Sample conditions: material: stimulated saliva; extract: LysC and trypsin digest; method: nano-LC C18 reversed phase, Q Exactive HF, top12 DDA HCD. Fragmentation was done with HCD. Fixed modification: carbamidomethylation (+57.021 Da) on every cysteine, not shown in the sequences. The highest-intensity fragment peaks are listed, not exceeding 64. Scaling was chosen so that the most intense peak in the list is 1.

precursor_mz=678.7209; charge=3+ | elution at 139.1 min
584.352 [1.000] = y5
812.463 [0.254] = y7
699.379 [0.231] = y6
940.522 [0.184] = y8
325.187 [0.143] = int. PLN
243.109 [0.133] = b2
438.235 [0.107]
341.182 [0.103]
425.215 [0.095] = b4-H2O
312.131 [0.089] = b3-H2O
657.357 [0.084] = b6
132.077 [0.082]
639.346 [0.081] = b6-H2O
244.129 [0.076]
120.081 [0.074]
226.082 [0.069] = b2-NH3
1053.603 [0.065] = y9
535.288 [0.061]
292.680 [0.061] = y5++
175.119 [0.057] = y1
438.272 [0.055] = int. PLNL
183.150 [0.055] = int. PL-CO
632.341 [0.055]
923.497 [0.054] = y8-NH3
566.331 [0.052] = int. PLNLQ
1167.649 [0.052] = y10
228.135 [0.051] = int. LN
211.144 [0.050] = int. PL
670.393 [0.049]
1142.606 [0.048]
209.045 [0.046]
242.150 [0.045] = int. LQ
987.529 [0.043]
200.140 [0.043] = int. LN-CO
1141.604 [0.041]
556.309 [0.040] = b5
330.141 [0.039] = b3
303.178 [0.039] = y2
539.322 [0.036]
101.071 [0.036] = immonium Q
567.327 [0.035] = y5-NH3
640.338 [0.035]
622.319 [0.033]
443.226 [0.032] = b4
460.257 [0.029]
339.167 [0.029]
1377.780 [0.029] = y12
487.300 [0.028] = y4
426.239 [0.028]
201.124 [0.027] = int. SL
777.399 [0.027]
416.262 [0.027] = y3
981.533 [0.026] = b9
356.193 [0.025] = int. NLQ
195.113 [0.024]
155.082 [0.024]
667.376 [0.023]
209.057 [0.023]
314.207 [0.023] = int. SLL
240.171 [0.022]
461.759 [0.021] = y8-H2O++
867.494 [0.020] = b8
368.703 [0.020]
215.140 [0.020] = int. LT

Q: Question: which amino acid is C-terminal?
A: The residue is arginine (R).

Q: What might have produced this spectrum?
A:
1. NQSLLTPLNLQIDPAIQR (prob. 99%)

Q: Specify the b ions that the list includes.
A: b2, b3, b4, b5, b6, b8 and b9.

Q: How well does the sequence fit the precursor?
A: Calc. m/z 678.7163, error +6.8 ppm.

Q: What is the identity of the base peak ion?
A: The annotation at m/z 584.352 is y5, which stands for the last 5 residues (PAIQR), charge 1+.